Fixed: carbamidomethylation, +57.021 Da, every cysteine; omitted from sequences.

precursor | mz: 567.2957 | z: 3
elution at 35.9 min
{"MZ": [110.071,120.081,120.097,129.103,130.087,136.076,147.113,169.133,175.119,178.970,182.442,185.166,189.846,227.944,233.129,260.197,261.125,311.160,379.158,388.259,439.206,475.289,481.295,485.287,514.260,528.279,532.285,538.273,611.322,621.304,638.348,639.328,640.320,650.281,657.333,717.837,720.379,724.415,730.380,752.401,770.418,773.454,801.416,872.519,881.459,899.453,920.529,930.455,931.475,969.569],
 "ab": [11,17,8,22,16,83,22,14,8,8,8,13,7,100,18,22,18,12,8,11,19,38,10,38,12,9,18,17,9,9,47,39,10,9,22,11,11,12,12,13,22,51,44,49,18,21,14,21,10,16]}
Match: ENGRVTIEYYSQLK, probability 99%
PTMs: none; Theoretical neutral mass: 1698.8577 Da; Error: +4.4 ppm; Bond coverage: 8 of 13; Neutral mass: 1698.865 Da; Residues the ladder does not order: E1-T6
Identified fragments:
136.076 imm Y
638.348 y5
801.416 y6
639.328 b6-H2O
475.289 y4
657.333 b6
770.418 b7
147.113 y1
129.103 y1-H2O
260.197 y2
899.453 b8
930.455 y7
439.206 b4-H2O
538.273 b5-H2O
130.087 y1-NH3
752.401 b7-H2O
388.259 y3
720.379 y12-NH3²⁺

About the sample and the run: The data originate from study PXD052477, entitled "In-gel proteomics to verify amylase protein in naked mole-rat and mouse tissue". Organisms in this study: Mus musculus and Heterocephalus glaber. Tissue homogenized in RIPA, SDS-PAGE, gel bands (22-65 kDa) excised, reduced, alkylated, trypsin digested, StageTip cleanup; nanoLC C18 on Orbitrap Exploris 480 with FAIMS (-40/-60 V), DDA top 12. The sample: extract: in-gel tryptic digest. Cleavage enzyme: trypsin. Spectra from Orbitrap Exploris 480, fragmentation method HCD.